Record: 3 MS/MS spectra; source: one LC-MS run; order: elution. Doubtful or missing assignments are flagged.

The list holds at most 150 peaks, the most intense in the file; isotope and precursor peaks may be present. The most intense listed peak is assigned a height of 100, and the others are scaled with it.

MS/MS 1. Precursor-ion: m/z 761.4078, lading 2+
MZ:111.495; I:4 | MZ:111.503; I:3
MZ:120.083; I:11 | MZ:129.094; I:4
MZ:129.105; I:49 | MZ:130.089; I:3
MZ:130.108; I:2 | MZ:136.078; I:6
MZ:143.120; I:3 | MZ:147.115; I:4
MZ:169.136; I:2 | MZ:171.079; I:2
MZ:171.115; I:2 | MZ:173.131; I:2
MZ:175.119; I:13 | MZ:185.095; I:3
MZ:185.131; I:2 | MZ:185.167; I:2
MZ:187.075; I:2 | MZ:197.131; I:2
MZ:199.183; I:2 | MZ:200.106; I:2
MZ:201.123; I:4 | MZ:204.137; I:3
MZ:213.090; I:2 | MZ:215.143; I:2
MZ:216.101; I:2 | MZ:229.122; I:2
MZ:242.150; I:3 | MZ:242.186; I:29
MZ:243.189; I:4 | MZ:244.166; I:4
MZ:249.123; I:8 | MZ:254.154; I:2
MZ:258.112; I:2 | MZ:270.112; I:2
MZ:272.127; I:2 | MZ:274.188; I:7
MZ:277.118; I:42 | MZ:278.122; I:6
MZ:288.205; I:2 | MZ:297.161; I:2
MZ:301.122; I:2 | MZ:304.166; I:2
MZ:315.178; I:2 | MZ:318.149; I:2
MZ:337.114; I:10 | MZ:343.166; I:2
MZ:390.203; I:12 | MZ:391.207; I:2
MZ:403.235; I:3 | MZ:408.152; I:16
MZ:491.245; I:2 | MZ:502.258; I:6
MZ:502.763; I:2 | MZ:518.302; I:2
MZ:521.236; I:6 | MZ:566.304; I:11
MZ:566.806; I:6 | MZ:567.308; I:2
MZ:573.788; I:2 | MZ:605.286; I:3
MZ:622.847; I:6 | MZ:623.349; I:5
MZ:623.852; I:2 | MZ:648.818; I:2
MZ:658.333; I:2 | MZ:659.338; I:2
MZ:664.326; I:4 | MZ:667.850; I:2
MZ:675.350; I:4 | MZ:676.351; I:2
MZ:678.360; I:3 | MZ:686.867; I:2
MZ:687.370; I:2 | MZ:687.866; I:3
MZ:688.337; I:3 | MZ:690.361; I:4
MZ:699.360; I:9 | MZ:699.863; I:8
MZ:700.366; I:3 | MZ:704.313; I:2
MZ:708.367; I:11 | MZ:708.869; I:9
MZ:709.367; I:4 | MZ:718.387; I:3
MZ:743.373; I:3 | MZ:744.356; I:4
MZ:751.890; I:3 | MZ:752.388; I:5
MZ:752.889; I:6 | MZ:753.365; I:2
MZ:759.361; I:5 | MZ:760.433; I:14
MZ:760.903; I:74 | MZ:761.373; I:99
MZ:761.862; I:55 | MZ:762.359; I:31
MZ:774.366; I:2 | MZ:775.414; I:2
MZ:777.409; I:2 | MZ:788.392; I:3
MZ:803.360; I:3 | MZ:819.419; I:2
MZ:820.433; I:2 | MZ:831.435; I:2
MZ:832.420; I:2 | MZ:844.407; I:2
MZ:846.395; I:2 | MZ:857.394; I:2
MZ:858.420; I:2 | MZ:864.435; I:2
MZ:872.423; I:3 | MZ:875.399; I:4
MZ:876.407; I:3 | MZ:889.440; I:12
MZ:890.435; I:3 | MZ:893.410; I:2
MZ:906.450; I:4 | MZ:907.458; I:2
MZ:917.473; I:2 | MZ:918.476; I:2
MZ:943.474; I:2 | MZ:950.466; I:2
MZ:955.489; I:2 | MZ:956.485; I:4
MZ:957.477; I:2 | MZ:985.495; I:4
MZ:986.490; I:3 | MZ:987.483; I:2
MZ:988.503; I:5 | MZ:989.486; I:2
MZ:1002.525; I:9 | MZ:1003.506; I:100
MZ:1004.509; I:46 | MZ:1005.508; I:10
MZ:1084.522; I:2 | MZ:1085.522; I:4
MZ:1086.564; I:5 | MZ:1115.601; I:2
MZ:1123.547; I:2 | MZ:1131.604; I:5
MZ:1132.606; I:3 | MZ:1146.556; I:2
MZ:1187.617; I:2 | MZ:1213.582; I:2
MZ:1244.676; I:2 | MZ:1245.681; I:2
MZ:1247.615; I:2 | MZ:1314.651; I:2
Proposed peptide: not identified
A peptide near this m/z would explain some peaks: FELKPSTISDEVR/2 at m/z 760.90, with y1 at 175.119; y2 at 274.188; b2 at 277.118; b3 at 390.203; y5 at 605.286; y7 at 819.419; y8 at 906.450; y9 at 1003.506; y10 at 1131.604; y11 at 1244.676; b11 at 1247.615

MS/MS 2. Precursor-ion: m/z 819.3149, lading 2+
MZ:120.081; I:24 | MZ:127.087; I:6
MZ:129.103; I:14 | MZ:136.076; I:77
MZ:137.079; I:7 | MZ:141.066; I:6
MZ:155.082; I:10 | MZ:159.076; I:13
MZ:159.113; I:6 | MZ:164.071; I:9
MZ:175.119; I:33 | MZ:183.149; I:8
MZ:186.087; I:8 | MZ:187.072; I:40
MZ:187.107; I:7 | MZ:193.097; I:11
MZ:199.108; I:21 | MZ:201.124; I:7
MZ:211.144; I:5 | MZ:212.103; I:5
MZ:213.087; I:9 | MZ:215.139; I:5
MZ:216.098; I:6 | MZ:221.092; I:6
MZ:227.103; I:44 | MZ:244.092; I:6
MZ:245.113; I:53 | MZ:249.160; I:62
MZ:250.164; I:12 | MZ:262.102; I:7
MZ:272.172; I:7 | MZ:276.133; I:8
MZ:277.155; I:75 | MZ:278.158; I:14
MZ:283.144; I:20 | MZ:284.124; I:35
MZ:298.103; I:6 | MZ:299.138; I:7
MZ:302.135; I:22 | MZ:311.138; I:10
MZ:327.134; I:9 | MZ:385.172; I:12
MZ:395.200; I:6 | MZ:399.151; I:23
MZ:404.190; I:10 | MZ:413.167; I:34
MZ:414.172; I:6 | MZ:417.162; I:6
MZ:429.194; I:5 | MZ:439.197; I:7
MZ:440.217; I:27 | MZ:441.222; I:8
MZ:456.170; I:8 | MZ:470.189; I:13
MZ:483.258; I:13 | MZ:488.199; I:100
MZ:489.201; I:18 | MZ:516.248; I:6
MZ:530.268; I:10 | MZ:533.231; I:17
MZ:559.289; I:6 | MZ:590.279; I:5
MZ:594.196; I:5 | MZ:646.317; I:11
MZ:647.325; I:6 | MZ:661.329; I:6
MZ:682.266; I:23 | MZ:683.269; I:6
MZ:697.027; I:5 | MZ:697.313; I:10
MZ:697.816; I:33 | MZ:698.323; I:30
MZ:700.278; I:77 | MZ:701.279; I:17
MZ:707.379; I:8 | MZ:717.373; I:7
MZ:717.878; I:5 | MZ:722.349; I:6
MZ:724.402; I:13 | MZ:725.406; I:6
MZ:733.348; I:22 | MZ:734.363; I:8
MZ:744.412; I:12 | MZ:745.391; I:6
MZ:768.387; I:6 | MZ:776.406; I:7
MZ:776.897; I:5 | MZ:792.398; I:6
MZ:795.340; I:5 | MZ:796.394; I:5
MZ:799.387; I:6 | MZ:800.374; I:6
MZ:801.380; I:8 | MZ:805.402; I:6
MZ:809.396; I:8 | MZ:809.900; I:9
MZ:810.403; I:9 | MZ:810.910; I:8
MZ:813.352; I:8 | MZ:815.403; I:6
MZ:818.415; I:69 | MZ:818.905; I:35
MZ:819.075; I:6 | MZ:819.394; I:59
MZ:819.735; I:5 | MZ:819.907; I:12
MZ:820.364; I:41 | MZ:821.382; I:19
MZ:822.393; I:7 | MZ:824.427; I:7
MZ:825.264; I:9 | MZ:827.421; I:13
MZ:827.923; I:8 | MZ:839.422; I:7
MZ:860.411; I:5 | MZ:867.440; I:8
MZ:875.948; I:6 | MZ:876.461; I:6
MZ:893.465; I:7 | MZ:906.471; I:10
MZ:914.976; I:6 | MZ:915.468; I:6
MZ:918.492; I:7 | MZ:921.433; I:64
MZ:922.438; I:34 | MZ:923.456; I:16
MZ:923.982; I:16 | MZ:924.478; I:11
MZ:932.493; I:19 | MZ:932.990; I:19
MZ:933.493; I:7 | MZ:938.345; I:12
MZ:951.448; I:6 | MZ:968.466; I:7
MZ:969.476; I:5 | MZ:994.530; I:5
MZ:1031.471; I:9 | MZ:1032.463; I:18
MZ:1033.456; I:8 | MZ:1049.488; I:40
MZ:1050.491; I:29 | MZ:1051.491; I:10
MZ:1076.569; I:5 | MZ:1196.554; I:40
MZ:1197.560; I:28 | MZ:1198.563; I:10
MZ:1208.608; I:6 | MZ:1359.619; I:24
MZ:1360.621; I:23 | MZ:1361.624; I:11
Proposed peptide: DGFNC[+57.0215]C[+57.0215]ALPDADGPE, very likely
Modifications: carbamidomethylation on C5 and carbamidomethylation on C6
Error: +1.1 ppm
Bonds covered: 7 of 14
Order taken from the database: D1-C5, C6-A7, P9-D10, P14-E15
Explained peaks: imm. F at 120.081; y2-H2O at 227.103; int ADG at 244.092; y2 at 245.113; y3-H2O at 284.124; y3 at 302.135; y4-H2O at 399.151; y4 at 417.162; int PDADG at 456.170; y5-H2O at 470.189; y5 at 488.199; y5 isotope at 489.201; b5 at 594.196; y7-H2O at 682.266; y7-H2O isotope at 683.269; y7 at 700.278; y7 isotope at 701.279; b7 at 825.264; b8 at 938.345
Another precursor seems to contribute: LYYFQTSSIENDR/2 at m/z 818.39, with y1 at 175.119; b2 at 277.155; y3 at 404.190; b3 at 440.217; y4 at 533.231; y5 at 646.317; y6 at 733.348; y9 at 1049.488; y10 at 1196.554; y11 at 1359.619

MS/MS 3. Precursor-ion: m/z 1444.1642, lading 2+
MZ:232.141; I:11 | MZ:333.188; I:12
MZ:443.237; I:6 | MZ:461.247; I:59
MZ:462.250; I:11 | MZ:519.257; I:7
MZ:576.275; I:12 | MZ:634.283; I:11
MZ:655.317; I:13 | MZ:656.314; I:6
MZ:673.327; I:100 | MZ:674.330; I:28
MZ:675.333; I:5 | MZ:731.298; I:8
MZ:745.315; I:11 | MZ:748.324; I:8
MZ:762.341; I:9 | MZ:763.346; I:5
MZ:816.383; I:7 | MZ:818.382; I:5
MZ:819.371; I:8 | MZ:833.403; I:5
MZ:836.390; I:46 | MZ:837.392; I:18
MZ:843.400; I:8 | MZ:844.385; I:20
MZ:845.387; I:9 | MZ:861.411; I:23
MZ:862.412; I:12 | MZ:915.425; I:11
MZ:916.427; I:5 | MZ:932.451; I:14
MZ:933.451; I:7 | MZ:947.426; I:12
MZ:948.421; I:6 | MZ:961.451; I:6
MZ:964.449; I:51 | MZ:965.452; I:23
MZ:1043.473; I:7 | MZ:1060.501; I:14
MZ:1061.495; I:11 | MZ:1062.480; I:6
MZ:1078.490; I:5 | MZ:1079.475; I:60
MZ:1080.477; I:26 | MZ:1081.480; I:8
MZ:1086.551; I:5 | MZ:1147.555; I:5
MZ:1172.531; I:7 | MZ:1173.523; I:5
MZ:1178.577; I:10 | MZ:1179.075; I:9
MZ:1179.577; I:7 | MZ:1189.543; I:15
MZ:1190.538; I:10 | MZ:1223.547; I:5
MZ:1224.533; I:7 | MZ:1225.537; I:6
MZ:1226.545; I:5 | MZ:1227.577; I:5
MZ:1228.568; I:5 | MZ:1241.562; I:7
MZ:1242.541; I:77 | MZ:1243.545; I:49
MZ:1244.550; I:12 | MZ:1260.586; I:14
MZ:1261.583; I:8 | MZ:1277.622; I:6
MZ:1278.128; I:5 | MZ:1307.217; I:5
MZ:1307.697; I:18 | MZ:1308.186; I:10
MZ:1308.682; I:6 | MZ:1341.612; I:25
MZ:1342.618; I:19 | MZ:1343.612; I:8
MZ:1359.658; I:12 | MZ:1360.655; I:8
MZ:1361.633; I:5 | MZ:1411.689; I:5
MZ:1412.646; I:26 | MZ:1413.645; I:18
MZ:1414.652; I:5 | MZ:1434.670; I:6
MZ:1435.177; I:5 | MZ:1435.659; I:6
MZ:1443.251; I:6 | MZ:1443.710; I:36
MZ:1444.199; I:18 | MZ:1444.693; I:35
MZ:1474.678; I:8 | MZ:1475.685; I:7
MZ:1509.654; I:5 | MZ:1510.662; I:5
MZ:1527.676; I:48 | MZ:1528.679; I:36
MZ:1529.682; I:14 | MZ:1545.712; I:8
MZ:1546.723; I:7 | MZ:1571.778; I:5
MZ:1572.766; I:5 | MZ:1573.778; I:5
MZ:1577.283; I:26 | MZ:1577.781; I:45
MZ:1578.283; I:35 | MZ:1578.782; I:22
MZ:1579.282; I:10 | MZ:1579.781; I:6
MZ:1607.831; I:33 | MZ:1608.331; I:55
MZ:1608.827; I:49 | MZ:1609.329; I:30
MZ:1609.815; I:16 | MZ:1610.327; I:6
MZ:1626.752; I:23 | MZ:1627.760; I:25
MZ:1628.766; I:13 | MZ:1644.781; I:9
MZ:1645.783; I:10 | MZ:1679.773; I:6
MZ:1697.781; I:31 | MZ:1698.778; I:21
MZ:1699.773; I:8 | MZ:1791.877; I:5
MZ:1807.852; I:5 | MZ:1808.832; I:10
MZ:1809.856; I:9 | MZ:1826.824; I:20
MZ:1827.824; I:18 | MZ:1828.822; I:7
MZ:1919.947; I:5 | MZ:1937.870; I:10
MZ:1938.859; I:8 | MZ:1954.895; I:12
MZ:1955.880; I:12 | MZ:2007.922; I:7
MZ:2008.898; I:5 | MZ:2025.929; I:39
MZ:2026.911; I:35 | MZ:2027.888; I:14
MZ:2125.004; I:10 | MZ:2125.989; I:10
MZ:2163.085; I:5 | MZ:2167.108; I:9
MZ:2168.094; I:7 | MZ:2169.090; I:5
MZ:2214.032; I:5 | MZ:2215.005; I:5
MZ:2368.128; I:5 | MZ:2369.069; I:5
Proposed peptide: none found

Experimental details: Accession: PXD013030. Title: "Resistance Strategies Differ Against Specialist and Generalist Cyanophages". Recorded for this sample: organism: Synechococcus; treatment: cyanophage infection. Digestion enzyme: trypsin. Fragmentation was carried out by HCD, with Q Exactive as the instrument.